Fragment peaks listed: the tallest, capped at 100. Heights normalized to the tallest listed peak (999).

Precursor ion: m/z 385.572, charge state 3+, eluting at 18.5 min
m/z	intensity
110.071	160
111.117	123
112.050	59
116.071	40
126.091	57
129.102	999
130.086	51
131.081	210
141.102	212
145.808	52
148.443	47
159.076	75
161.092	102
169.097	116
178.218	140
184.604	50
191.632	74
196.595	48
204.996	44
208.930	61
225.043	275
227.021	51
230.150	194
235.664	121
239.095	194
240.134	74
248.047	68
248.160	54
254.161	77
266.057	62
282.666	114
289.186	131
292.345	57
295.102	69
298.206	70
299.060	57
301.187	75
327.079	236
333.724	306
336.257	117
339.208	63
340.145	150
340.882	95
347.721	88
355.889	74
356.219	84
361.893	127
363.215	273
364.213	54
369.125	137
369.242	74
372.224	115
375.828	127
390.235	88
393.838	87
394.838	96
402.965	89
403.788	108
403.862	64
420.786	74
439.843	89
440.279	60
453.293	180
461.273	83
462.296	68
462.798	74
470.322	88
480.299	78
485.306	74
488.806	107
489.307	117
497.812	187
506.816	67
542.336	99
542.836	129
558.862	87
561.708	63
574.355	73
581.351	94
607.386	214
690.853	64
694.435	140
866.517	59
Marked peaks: 141.102 a(2) | 497.812 b(9)++ | 453.293 b(4) | 694.435 b(6) | 289.186 y(3) | 542.836 y(10)++ isotope | 361.893 y(10)+++ | 489.307 b(9)-H2O++ isotope | 169.097 b(2) | 372.224 y(4)-H2O | 282.666 b(5)-NH3++ | 488.806 b(9)-H2O++ | 161.092 y(2) | 542.336 y(10)++ | 581.351 b(5) | 390.235 y(4) | 347.721 b(6)++ | 461.273 y(5) | 301.187 internal ATK | 574.355 y(6) | 339.208 b(6)-NH3++ | 866.517 b(8)
Rank 1: APRKQLATKAA - 99%
Chemical formula: C50H91N17O14
Calculated mass: 1153.6931 Da
Matched intensity: 26%
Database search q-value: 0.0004
Neutral mass: 1153.694 Da

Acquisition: Sample: Homo sapiens. Sample details: extract: HLA-I bound peptides (immunoprecipitation). The peptides went into the measurement without being digested by a protease. Instrument = Orbitrap Fusion Lumos; fragmentation = HCD.